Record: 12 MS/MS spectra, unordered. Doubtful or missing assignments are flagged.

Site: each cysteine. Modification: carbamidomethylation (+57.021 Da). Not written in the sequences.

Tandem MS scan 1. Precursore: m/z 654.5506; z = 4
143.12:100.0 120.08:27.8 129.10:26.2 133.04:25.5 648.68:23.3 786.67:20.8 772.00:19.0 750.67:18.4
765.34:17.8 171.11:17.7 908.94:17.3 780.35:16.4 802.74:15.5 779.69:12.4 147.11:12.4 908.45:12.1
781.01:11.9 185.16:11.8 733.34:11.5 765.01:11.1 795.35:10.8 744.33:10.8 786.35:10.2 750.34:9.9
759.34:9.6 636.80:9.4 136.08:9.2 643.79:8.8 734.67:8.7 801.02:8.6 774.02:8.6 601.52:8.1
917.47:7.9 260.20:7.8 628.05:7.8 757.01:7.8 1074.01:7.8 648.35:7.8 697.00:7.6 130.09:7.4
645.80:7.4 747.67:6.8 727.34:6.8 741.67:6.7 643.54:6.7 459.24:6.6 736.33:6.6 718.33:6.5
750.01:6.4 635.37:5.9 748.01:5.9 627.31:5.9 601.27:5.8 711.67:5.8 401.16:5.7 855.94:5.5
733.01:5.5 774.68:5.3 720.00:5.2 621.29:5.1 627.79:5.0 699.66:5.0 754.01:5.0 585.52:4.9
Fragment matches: no ion series assigned
Shortlist: no confident match
Neutral mass: 2614.173 Da

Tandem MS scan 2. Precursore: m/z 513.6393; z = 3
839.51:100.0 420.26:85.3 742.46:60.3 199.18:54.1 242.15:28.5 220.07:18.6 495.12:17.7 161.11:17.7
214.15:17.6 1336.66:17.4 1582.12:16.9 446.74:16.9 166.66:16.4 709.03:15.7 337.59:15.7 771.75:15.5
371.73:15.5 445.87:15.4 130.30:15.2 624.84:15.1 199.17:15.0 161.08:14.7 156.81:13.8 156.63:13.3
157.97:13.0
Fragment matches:
| m/z | ion |
|---|---|
| 742.46 | y6 |
| 371.73 | y6²⁺ |
| 839.51 | y7 +P |
| 420.26 | y7²⁺ |
| 199.18 | a2 |
| 214.15 | internal-LQ-CO |
| 242.15 | internal-LQ |
Shortlist:
  LLQLTMPPQLTRK	60%
  another sequence or form	40%
Neutral mass: 1537.896 Da

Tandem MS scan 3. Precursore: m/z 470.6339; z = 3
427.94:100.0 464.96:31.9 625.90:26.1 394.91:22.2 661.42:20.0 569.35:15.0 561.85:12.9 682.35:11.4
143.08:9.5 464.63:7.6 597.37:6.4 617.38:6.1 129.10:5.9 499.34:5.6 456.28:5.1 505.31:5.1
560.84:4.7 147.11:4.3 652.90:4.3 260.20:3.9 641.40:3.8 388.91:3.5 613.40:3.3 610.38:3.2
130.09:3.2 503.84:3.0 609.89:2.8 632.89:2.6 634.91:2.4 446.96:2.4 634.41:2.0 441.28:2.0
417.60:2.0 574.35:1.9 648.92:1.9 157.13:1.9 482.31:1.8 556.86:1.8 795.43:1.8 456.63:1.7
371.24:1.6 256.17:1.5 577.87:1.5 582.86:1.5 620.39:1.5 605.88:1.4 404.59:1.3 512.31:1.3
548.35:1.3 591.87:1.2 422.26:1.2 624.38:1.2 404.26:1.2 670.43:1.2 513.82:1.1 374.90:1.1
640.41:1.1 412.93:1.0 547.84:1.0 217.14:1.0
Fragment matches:
| m/z | ion |
|---|---|
| 147.11 | y1 +K |
| 499.34 | y4 +PRV |
| 577.87 | y9²⁺ |
| 634.41 | y10²⁺ +L |
| 446.96 | y11³⁺ +A |
| 143.08 | b2 +AA |
| 256.17 | b3 +L |
| 456.28 | b8²⁺ |
| 582.86 | b10²⁺ +PR |
| 129.10 | y1-H2O |
| 130.09 | y1-NH3 |
| 482.31 | y4-NH3 |
| 503.84 | y8-NH3²⁺ |
| 569.35 | y9-NH3²⁺ |
| 625.90 | y10-NH3²⁺ |
| 661.42 | y11-NH3²⁺ |
| 574.35 | b10-NH3²⁺ |
| 464.63 | p-H2O³⁺ |
| 464.96 | p-NH3³⁺ |
| 634.91 | y10²⁺ isotope |
Shortlist:
  AALMRVLRPRVK	75%
  another sequence or form	25%
Neutral mass: 1408.880 Da

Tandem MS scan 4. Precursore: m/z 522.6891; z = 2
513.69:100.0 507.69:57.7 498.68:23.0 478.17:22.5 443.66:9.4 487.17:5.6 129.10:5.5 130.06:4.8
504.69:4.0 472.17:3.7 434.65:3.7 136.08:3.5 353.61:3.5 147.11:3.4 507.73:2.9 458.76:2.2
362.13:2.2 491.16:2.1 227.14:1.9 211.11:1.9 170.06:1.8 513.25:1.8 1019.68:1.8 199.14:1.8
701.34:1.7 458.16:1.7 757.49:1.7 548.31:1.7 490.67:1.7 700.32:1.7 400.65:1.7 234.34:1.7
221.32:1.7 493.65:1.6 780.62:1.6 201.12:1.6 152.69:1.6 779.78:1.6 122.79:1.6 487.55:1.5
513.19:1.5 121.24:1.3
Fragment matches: no ion series assigned
Shortlist: not identified
Neutral mass: 1043.364 Da

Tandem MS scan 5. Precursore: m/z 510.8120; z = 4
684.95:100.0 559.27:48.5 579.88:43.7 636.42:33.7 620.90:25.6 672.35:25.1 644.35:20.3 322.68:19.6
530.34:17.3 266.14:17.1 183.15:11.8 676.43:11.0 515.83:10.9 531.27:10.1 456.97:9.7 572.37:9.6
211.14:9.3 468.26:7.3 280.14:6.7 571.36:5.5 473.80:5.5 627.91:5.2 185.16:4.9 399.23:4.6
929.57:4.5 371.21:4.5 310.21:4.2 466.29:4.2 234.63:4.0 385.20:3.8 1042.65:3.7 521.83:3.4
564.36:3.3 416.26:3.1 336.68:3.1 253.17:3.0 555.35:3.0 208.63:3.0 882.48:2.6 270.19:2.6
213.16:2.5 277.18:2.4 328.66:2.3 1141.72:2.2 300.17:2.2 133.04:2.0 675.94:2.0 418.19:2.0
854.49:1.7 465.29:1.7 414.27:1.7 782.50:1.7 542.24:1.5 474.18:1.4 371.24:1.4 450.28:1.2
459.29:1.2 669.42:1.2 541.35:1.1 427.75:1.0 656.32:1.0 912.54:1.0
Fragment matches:
| m/z | ion |
|---|---|
| 530.34 | y4 |
| 473.80 | y7²⁺ +FLR |
| 579.88 | y9²⁺ +VI |
| 636.42 | y10²⁺ +L |
| 684.95 | y11²⁺ +P |
| 456.97 | y11³⁺ |
| 270.19 | b2 +LR |
| 399.23 | b3 +E |
| 559.27 | b4 +C |
| 280.14 | b4²⁺ |
| 672.35 | b5 +L |
| 336.68 | b5²⁺ |
| 385.20 | b6²⁺ +P |
| 882.48 | b7 +L |
| 669.42 | y5-NH3 |
| 782.50 | y6-NH3 |
| 929.57 | y7-NH3 |
| 465.29 | y7-NH3²⁺ |
| 1042.65 | y8-NH3 |
| 521.83 | y8-NH3²⁺ |
| 1141.72 | y9-NH3 |
| 571.36 | y9-NH3²⁺ |
| 627.91 | y10-NH3²⁺ |
| 676.43 | y11-NH3²⁺ |
| 253.17 | b2-NH3 |
| 542.24 | b4-NH3 |
| 371.24 | a3 |
| 531.27 | a4 |
| 644.35 | a5 |
| 854.49 | a7 |
| 183.15 | internal-LP-CO |
| 185.16 | internal-LV-CO |
| 211.14 | internal-LP |
| 213.16 | internal-LV |
| 310.21 | internal-PLV |
| 133.04 | C(cam) immonium |
Shortlist:
  LRECLPLVIFLRNRLK	95%
Calculated mass: 2039.2190 Da; Neutral mass: 2039.219 Da

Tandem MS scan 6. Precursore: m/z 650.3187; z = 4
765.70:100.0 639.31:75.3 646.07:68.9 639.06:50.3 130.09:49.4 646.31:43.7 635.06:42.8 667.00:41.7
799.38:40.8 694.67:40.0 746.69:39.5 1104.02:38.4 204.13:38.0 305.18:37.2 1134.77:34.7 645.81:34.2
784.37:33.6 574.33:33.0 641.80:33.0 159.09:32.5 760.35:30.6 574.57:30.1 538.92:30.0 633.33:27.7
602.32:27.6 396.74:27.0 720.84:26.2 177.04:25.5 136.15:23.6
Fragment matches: no ion series assigned
Shortlist: unknown
Neutral mass: 2597.246 Da

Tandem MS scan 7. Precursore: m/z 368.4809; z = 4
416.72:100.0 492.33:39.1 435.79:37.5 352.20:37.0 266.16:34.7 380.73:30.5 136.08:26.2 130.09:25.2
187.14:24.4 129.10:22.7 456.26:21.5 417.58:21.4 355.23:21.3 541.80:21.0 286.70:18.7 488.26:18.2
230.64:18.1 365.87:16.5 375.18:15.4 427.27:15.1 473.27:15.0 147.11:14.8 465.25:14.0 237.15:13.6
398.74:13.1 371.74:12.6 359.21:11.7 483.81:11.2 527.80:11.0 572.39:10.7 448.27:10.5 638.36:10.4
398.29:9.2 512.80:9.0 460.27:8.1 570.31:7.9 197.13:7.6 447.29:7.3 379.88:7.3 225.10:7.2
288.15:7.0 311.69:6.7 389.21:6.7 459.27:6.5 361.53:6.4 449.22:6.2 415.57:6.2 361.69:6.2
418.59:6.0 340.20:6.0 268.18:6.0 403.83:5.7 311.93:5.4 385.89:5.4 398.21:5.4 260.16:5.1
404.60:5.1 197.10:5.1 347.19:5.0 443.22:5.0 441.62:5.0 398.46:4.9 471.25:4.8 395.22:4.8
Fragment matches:
| m/z | ion |
|---|---|
| 147.11 | y1 +K |
| 435.79 | y7²⁺ |
| 492.33 | y8²⁺ +L |
| 447.29 | y11³⁺ +RSL |
| 288.15 | b2 +MR |
| 375.18 | b3 +S |
| 488.26 | b4 +L |
| 418.59 | b10³⁺ |
| 129.10 | y1-H2O |
| 130.09 | y1-NH3 |
| 427.27 | y7-NH3²⁺ |
| 483.81 | y8-NH3²⁺ |
| 347.19 | a3 |
| 460.27 | a4 |
Shortlist:
  MRSLLLRLNRAK	95%
Calculated mass: 1469.8977 Da; Neutral mass: 1469.894 Da

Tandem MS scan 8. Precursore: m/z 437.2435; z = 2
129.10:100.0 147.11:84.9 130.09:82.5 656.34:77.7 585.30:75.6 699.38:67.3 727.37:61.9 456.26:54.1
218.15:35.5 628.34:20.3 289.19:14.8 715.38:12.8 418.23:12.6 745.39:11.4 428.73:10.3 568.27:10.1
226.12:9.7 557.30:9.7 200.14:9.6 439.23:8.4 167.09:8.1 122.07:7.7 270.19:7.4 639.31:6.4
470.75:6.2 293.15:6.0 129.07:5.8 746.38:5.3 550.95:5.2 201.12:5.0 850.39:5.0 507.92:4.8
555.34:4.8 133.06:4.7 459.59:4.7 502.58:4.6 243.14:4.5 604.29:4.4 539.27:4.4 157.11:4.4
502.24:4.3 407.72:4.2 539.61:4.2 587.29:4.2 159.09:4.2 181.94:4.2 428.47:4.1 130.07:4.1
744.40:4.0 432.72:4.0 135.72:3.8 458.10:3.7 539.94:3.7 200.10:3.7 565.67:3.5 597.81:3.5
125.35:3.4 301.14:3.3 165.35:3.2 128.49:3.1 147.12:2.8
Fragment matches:
| m/z | ion |
|---|---|
| 147.11 | y1 +K |
| 218.15 | y2 +A |
| 289.19 | y3 +A |
| 418.23 | y4 +E |
| 604.29 | y6 +AD |
| 270.19 | b2 +RI |
| 456.26 | b4 +AD |
| 585.30 | b5 +E |
| 293.15 | b5²⁺ |
| 656.34 | b6 +A |
| 727.37 | b7 +A |
| 129.10 | y1-H2O |
| 130.09 | y1-NH3 |
| 200.14 | y2-H2O |
| 201.12 | y2-NH3 |
| 439.23 | b4-NH3 |
| 568.27 | b5-NH3 |
| 639.31 | b6-NH3 |
| 557.30 | a5 |
| 628.34 | a6 |
| 699.38 | a7 |
| 428.73 | p-NH3²⁺ |
Shortlist:
  RIADEAAK	80%
  another sequence or form	20%
Neutral mass: 872.472 Da

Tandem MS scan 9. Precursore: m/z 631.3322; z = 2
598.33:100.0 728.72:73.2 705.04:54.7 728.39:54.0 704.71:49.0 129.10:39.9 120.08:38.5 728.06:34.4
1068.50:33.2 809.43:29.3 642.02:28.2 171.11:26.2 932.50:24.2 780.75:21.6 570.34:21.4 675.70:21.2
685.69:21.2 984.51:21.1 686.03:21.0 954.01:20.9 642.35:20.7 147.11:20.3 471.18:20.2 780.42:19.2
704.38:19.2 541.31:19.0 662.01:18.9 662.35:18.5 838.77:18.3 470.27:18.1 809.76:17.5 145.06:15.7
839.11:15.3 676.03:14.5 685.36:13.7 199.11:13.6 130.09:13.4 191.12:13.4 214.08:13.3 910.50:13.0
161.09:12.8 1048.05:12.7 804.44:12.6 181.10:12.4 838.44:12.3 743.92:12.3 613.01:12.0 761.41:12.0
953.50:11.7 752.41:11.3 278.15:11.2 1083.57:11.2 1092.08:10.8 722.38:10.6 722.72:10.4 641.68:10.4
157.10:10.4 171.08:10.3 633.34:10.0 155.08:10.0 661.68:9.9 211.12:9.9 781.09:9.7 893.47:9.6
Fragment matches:
| m/z | ion |
|---|---|
| 147.11 | y1 +K |
| 278.15 | y2 +M |
| 804.44 | y6 |
| 932.50 | y7 +Q |
| 984.51 | b8 |
| 129.10 | y1-H2O |
| 130.09 | y1-NH3 |
| 838.44 | b7-H2O |
Shortlist:
  (+42.01)-SSIQERLQMK	60%
  another sequence or form	40%
Neutral mass: 1260.650 Da

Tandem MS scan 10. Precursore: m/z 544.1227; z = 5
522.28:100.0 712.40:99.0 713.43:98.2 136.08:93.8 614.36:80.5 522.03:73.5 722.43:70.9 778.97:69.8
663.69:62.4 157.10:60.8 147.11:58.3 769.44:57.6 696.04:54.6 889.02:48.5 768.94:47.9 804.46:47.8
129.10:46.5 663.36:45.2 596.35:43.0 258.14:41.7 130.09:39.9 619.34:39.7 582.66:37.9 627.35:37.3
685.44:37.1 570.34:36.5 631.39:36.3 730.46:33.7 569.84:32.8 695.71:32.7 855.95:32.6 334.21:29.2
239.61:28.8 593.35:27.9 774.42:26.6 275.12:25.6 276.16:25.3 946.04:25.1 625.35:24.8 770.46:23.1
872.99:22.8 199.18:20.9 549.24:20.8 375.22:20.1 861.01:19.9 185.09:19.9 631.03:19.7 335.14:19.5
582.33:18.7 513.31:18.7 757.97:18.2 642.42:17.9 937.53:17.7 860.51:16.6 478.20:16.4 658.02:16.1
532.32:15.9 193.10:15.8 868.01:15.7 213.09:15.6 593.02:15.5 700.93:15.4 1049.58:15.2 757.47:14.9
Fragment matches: no ion series assigned
Shortlist: no peptide assigned
Neutral mass: 2715.577 Da

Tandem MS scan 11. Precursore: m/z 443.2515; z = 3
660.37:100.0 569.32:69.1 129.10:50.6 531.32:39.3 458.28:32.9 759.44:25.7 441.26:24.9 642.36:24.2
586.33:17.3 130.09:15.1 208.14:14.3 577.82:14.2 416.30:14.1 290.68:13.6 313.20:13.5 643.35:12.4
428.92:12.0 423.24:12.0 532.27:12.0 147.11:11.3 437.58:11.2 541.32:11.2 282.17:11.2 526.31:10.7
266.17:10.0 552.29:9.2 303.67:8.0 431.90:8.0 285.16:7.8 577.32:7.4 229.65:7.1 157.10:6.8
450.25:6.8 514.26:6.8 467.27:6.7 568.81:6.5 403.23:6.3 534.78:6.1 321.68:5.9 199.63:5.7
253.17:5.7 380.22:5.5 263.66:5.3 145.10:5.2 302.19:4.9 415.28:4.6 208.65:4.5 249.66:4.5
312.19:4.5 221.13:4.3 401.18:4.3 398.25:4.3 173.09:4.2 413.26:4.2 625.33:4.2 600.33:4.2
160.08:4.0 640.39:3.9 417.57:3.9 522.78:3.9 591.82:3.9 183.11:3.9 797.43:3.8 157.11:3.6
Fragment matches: no ion series assigned
Shortlist: unidentified
Neutral mass: 1326.733 Da

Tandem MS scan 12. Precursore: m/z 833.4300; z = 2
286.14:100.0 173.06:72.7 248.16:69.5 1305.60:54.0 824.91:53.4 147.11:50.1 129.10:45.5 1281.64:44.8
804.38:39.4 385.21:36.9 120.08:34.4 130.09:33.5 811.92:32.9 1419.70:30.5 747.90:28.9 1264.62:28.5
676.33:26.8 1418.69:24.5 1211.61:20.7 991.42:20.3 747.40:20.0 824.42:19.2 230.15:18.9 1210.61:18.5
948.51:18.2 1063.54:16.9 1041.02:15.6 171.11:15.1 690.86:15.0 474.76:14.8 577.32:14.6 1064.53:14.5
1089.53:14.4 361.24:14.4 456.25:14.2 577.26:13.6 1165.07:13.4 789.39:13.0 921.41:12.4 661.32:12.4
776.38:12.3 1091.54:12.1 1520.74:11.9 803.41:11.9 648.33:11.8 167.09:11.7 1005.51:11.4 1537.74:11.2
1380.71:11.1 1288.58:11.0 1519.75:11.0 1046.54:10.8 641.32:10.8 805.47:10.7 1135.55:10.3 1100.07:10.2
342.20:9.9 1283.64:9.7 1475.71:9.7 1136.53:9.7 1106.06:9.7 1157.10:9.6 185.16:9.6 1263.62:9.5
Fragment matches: no ion series assigned
Shortlist: none found
Neutral mass: 1664.845 Da

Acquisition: The sample is from Trichoplusia ni. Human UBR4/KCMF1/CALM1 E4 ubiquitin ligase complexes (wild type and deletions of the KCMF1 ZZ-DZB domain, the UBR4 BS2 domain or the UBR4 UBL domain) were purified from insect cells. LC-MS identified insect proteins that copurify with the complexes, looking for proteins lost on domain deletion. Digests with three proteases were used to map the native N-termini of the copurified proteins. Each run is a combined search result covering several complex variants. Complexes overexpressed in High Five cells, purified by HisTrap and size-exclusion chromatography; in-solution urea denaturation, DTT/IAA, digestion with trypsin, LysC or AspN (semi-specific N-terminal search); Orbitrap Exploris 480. Protease used: trypsin. These are HCD spectra acquired on Orbitrap Exploris 480.